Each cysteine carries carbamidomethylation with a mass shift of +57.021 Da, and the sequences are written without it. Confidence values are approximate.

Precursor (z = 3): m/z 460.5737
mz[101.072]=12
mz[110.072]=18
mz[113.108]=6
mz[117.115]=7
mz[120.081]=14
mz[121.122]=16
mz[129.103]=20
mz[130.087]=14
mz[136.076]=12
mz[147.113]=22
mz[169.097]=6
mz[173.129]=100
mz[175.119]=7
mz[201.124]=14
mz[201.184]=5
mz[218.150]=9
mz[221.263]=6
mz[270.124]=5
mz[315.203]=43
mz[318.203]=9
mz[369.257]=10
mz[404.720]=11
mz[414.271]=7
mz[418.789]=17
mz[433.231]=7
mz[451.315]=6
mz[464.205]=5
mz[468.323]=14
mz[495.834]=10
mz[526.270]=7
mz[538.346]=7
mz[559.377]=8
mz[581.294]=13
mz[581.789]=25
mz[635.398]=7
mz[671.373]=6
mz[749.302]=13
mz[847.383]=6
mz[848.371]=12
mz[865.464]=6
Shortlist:
1) SLQWGHQEVPAK | 99%
Formula: C62H94N18O18 | Calculated monoisotopic mass: 1378.6993 Da | Cleavages seen: 9 of 11 | Measured neutral mass: 1378.699 Da
Identified fragments: 147.113 -> y1, 218.150 -> y2, 315.203 -> y3, 414.271 -> y4, 671.373 -> y6, 404.720 -> y7 2+, 433.231 -> y8 2+, 526.270 -> y9 2+, 201.124 -> b2, 581.789 -> b10 2+, 129.103 -> y1-H2O, 130.087 -> y1-NH3, 581.294 -> y10-H2O 2+, 173.129 -> a2, 169.097 -> internal-PA, 101.072 -> imm. Q, 110.072 -> imm. H

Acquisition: Sampled organism(s): Homo sapiens. Experimental condition: material: kidney tissue; method: LC-MS/MS, Q Exactive HF. Ions fragmented via HCD.